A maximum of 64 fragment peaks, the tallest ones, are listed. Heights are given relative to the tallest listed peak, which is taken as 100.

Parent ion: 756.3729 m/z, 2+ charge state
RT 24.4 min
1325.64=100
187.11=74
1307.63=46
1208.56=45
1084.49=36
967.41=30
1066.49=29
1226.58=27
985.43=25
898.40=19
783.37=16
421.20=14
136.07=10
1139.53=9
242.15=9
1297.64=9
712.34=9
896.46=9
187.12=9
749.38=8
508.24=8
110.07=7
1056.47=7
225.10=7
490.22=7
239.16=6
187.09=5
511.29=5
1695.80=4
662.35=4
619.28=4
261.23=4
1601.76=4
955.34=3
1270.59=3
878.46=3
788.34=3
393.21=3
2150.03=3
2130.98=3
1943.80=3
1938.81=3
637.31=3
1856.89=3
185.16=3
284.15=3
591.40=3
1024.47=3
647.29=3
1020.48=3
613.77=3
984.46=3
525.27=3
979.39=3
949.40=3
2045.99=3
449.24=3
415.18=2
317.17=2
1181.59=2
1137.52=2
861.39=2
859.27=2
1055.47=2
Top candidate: LQPWHSFGADSVPA - near certain
Modified residues: none | Matched intensity: 57% | Protein match: Amyloid-beta precursor protein (APP, P05067) | Neutral mass: 1510.731 Da | Order taken from the database: L1-Q2, P3-W4, G8-A9, P13-A14
Interpreted peaks: y2 +PA = 187.11, y12 = 1270.59, b2 +LQ = 242.15, b4 +PW = 525.27, b5 +H = 662.35, b6 +S = 749.38, b7 +F = 896.46, b9 +GA = 1024.47, b10 +D = 1139.53, b11 +S = 1226.58, b11^2 = 613.77, b12 +V = 1325.64, b4-17 = 508.24, b7-18 = 878.46, b11-18 = 1208.56, b12-18 = 1307.63, a12 = 1297.64, internal HS = 225.10, internal PWH = 421.20, imm H = 110.07

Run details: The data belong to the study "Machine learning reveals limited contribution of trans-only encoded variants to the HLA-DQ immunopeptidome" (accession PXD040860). Species of origin: Homo sapiens. These are peptides measured without any protease digest. The mass spectrometer was TripleTOF 5600.